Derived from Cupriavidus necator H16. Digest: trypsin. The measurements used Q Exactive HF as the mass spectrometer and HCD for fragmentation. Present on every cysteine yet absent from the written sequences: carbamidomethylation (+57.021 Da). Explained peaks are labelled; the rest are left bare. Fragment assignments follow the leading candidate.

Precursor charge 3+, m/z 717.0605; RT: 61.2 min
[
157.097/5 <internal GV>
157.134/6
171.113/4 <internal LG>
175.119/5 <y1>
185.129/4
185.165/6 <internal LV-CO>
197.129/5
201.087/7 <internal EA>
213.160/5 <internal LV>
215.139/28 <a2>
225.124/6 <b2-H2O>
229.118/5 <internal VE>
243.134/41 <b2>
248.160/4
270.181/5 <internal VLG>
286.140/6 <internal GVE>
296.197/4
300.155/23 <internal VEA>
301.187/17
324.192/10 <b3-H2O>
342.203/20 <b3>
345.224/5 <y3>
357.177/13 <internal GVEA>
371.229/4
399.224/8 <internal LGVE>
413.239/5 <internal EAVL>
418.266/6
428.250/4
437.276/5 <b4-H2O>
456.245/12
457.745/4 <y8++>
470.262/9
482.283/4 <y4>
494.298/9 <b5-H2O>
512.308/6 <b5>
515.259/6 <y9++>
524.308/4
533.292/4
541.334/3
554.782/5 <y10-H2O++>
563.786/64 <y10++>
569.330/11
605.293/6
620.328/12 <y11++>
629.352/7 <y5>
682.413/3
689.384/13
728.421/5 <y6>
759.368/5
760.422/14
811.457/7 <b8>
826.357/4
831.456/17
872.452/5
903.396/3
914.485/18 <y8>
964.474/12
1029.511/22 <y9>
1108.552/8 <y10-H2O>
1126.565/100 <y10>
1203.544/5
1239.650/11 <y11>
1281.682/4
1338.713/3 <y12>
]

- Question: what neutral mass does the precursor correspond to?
  Multiplying (m/z − 1.00728) by 3 gives a neutral mass of 2148.160 Da.

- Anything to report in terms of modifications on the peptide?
  The answer is yes: deamidation on N12.

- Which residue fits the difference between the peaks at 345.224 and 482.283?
  Observed difference: 137.059. Matching residue: histidine (H). Residue mass: 137.059.

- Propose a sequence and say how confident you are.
  ELVLGVEAVLPN(deam)GEVFHGLR
ID confidence: 99%

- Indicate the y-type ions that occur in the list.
  y1, y3, y4, y5, y6, y8, y9, y10, y11 and y12.

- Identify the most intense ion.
  Peak at m/z 1126.565, assigned y10: the last 10 residues (PNGEVFHGLR), charge 1+.

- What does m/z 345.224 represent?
  Assignment for m/z 345.224: y3, i.e. the last 3 residues (GLR), charge 1+.

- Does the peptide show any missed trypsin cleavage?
  None present.